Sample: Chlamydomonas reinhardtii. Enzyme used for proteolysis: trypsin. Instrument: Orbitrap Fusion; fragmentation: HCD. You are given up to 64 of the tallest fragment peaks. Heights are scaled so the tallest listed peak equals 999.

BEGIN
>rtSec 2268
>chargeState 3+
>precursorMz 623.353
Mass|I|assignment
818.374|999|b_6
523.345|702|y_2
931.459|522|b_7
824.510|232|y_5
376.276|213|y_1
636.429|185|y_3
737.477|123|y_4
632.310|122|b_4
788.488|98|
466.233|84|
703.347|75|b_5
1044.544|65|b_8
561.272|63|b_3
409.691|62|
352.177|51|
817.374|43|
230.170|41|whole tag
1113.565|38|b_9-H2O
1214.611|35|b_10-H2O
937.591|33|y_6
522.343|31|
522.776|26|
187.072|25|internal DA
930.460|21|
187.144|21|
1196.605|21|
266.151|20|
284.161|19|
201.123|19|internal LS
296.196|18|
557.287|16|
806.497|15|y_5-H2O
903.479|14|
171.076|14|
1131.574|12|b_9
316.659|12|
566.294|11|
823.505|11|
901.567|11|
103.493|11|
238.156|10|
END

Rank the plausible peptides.
(tmt)-DTDAADLLSTLFK(tmt), probability 99%